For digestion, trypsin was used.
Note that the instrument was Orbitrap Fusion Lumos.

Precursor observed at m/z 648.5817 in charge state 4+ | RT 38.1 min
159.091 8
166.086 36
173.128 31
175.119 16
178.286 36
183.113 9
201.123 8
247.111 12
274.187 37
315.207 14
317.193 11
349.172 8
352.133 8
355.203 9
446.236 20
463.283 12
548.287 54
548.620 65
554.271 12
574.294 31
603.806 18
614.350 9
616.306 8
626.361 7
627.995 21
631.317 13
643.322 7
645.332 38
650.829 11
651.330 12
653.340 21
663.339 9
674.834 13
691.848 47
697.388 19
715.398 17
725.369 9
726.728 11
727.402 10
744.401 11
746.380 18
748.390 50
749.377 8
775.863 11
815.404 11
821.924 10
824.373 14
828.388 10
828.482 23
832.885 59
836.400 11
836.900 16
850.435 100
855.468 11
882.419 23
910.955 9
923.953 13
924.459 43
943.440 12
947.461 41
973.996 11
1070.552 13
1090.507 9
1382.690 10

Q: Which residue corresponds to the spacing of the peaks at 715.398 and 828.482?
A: The spacing of 113.084 matches leucine or isoleucine (L/I), whose residue mass is 113.084.

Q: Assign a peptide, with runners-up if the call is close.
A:
- KGDISITLVNSDDRDAFVAQEAAR, 99%

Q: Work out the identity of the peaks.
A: y1 175.119 | y3 317.193 | y4 446.236 | y5 574.294 | b6 614.350 | y6 645.332 | y12^2 674.834 | b7-18 697.388 | b7 715.398 | y7 744.401 | b14-17^2 749.377 | y14^2 775.863 | b15^2 815.404 | y15-17^2 824.373 | b8 828.482 | y15^2 832.885 | y16^2 882.419 | b17^2 924.459 | b18^2 973.996

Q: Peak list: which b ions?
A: b6, b7, b8, b15, b17 and b18.

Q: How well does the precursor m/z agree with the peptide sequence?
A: The deviation from the calculated m/z of 648.5820 is -0.4 ppm.

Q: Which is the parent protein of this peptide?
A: Putative oxidoreductase YgfK (ygfK, Q8XD75), residues 874 to 897.

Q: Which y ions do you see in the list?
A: y1, y3, y4, y5, y6, y7, y12, y14, y15 and y16.